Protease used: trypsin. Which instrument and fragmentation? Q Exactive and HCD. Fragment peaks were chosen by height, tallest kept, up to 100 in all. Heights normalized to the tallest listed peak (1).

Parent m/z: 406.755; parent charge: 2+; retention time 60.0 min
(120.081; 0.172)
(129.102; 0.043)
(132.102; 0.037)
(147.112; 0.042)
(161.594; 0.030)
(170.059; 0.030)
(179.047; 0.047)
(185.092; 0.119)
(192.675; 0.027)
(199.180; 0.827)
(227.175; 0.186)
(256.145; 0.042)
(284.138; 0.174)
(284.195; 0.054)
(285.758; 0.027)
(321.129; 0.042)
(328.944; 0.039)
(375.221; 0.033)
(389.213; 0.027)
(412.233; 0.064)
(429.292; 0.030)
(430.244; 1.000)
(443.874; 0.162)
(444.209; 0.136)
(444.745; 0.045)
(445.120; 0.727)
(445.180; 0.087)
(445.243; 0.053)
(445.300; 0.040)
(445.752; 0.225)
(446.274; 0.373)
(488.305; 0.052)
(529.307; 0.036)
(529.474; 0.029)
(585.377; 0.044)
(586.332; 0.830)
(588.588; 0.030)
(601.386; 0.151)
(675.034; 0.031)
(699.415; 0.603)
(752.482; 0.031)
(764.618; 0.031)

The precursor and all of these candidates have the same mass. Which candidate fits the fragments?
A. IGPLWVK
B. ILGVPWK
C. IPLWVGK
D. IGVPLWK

Option: B; peptide: ILGVPWK.

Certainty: very strong, 99%
Ions assigned:
y1 147.112
y3 430.244
y4 529.307
y5 586.332
y6 699.415
b2 227.175
b3 284.195
y1-H2O 129.102
y3-H2O 412.233
a2 199.180
int. PW-CO 256.145
int. PW 284.138